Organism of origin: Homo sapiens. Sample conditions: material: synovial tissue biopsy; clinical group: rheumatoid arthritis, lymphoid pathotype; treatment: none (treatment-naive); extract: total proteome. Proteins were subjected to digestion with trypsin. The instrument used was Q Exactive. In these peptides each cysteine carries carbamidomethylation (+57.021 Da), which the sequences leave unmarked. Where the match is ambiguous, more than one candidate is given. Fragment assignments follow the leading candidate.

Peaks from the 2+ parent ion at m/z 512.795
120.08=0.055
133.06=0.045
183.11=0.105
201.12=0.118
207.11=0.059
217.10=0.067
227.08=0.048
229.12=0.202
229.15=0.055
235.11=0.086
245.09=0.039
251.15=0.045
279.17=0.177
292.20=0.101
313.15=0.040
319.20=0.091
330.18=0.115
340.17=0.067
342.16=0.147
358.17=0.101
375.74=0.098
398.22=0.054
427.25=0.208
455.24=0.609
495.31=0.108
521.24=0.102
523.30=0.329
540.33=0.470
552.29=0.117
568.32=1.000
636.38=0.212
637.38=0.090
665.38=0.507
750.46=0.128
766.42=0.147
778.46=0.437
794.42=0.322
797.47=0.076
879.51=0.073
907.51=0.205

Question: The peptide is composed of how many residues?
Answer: 9 amino acid residues.

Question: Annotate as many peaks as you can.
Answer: b4 at 455.24, b5 at 568.32, b6 at 665.38, b7 at 778.46, b8 at 907.51, y2-H2O at 229.12, a4 at 427.25, a5 at 540.33, a6 at 637.38, a7 at 750.46, a8 at 879.51, internal HL at 251.15, internal GFH at 342.16, internal FHL at 398.22, immonium F at 120.08

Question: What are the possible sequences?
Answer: LGFHLPLEV
Chance of being right: 95%

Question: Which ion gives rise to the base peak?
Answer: For m/z 568.32, the assignment is b5: the first 5 residues (LGFHL), charge 1+.